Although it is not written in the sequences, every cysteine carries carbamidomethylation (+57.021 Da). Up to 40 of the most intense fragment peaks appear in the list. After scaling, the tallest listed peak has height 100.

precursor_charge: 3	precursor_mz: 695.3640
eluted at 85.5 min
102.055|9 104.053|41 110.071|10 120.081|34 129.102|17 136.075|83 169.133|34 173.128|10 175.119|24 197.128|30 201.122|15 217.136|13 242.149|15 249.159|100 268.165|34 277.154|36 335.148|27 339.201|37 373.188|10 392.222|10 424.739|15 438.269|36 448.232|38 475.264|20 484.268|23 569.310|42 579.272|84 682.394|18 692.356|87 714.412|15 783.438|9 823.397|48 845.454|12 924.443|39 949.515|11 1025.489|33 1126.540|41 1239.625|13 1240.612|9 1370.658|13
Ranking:
1. IYPVAAVMITTTMLMICR (confidence 99%)
Molecular formula: C92H158N22O24S4
Source protein: Transmembrane protein 89 (TMEM89, A2RUT3)
Organism: Homo sapiens
Neutral mass: 2083.070 Da
Ion assignments:
102.055|9[n/a] 104.053|41[immonium M] 110.071|10[n/a] 120.081|34[n/a] 129.102|17[n/a] 136.075|83[immonium Y] 169.133|34[int(PV-CO)] 173.128|10[n/a] 175.119|24[y1] 197.128|30[int(PV)] 201.122|15[n/a] 217.136|13[n/a] 242.149|15[int(VAA)] 249.159|100[a2] 268.165|34[int(PVA)] 277.154|36[b2] 335.148|27[y2] 339.201|37[int(PVAA)] 373.188|10[int(AAVM)] 392.222|10[n/a] 424.739|15[n/a] 438.269|36[int(PVAAV)] 448.232|38[y3] 475.264|20[n/a] 484.268|23[n/a] 569.310|42[int(PVAAVM)] 579.272|84[y4] 682.394|18[n/a] 692.356|87[y5] 714.412|15[b7] 783.438|9[n/a] 823.397|48[y6] 845.454|12[b8] 924.443|39[y7] 949.515|11[n/a] 1025.489|33[y8] 1126.540|41[y9] 1239.625|13[y10] 1240.612|9[n/a] 1370.658|13[y11]

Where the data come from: Organism(s): Homo sapiens. Conditions of this sample: material: ejaculated spermatozoa. Peptides were produced with trypsin as the protease. Which fragmentation method? HCD.